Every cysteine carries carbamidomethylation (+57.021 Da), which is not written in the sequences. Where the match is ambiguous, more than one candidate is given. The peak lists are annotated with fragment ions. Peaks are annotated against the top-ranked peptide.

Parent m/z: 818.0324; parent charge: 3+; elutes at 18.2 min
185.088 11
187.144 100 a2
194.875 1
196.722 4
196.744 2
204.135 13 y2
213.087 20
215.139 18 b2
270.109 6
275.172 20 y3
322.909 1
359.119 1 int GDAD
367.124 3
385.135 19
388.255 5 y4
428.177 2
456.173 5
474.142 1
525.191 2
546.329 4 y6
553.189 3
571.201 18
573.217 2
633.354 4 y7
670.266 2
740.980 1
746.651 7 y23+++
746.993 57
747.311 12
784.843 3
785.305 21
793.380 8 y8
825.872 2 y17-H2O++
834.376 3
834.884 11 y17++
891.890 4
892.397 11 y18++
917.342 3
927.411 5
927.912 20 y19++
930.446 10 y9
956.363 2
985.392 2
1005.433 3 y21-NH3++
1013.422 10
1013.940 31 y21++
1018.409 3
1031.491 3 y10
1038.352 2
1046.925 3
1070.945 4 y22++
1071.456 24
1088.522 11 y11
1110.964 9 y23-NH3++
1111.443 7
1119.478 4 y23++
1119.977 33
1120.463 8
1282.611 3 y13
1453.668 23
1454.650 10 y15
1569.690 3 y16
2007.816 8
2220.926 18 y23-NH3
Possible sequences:
#1 TIPNGDADVDGN[Deamidated]GHGTHCSGTIAGK 80%
#2 TIPN[Deamidated]GDADVDGNGHGTHCSGTIAGK 5%
Positional isomers that this scan does not fully resolve.
Species: Sordaria macrospora | Neutral mass: 2451.075 Da

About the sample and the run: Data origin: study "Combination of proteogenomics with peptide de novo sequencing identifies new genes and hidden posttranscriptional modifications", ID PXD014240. Sample: Sordaria macrospora. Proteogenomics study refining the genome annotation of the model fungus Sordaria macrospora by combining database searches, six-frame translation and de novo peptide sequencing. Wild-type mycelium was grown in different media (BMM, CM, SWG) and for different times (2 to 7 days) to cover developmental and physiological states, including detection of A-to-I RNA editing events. Recorded for this sample: strain: R19027 (wild type); genotype: wild type; genome: PRJNA391581; material: mycelium; time: 7 days; medium: BMM liquid medium; method: trypsin digestion, pH 8. The protein sample was treated with trypsin for digestion.